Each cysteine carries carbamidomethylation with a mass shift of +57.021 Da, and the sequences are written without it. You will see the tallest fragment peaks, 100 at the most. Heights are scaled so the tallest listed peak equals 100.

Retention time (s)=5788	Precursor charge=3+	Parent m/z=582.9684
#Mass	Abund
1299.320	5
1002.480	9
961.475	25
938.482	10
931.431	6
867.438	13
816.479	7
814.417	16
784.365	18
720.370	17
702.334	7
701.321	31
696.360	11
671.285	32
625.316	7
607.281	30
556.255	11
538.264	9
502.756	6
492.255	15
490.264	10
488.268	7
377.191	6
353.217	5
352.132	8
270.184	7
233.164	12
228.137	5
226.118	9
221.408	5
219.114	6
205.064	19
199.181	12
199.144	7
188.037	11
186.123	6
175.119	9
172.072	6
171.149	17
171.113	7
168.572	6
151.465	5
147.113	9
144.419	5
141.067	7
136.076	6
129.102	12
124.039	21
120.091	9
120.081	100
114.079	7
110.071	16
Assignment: LGVVTFQAFIDFM[+15.9949]SR
Posterior probability: 99%
PTMs: oxidation on M13; Calculated monoisotopic mass: 1745.8811 Da; Precursor error: +1.3 ppm; Share of listed intensity explained: 41%; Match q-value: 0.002; From protein: Alpha-actinin-1 (ACTN1, P12814); Protein positions: 804-818; Species: Homo sapiens; Observed mass: 1745.883 Da; Residues the ladder does not order: L1-G2, V4-Q7, F12-S14
Assigned peaks: 175.119 y1, 556.255 y4, 671.285 y5, 784.365 y6, 931.431 y7, 1002.480 y8, 171.113 b2, 270.184 b3, 492.255 y4-CH4SO, 607.281 y5-CH4SO, 720.370 y6-CH4SO, 867.438 y7-CH4SO, 120.081 imm(F)

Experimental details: Source organism: Homo sapiens. Sample details: material: hemodialysis membrane eluate; clinical group: end stage renal disease; treatment: hemodialysis; extract: chaotropic buffer elution; time: day 9; method: Orbitrap Exploris 480 with FAIMS. The protein sample was treated with trypsin for digestion. These are HCD spectra.